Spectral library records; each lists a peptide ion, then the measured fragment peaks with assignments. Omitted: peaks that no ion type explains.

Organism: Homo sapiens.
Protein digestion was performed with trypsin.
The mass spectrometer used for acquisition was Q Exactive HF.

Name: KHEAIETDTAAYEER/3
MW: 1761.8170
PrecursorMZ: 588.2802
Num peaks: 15
136.08 392 Y immonium
175.12 278 y1
199.07 107 internal TD-H2O
217.08 194 internal TD
287.14 248 y2-NH3
304.16 263 y2
433.20 193 y3
504.24 111 b9-H2O^2+
579.32 126 b5
596.27 736 y4
667.30 999 y5
738.35 435 y6
839.39 207 y7
924.44 122 b8
954.42 121 y8
P(correct): 99%

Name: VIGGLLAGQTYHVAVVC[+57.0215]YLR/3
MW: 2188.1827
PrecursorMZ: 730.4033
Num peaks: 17
175.12 242 y1
185.16 999 a2
213.16 188 b2
228.13 330 internal IGG
327.20 127 b4
341.22 174 internal IGGL
611.30 138 y4
710.36 137 y5
809.44 178 y6
875.46 123 y15^2+
880.47 470 y7
942.51 396 b18-H2O^2+
979.53 267 y8
989.02 268 y18^2+
1116.60 293 y9
1279.66 149 y10
1380.70 156 y11
P(correct): 99%

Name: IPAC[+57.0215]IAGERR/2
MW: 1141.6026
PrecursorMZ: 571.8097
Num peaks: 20
84.04 191 E-H2O immonium
86.10 318 L/I immonium
112.09 130 R-NH3 immonium
169.10 131 internal PA
175.12 898 y1
183.15 265 a2
211.14 213 b2
329.13 263 internal PAC[+57.0215]
331.22 575 y2
351.20 136 y6^2+
442.21 242 b4
500.26 135 y4-NH3
506.75 215 y9-NH3^2+
515.27 999 y9^2+
562.80 132 parent-H2O^2+
563.30 282 parent-NH3^2+
588.32 187 y5
684.38 136 y6-NH3
812.39 194 b8
968.50 207 b9
P(correct): 99%